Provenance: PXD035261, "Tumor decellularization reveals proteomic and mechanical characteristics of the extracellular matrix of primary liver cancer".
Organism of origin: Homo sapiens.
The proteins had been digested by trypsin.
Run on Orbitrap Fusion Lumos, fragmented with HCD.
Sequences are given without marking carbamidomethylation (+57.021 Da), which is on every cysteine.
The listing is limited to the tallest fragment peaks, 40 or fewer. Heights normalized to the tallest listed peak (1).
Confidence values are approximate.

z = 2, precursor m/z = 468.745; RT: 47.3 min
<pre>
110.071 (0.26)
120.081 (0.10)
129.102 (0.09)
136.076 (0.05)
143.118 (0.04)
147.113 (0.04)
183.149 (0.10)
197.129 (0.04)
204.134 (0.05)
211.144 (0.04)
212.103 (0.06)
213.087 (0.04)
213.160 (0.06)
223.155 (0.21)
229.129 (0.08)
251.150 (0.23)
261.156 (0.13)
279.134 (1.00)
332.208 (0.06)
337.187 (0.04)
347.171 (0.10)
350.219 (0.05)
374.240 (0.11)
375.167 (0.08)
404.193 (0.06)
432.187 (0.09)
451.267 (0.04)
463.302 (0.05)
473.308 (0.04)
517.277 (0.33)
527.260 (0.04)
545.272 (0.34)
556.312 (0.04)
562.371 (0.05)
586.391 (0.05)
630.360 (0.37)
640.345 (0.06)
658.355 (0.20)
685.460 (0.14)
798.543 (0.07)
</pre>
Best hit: LPGGYGLPY (50%)
Peak assignments: 136.08 [Y immonium] | 183.15 [a2] | 211.14 [b2] | 212.10 [PGG internal] | 279.13 [y2] | 375.17 [PGGY internal] | 432.19 [PGGYG internal] | 517.28 [a6] | 527.26 [b6-H2O] | 545.27 [b6] | 630.36 [a7] | 640.35 [b7-H2O] | 658.36 [b7]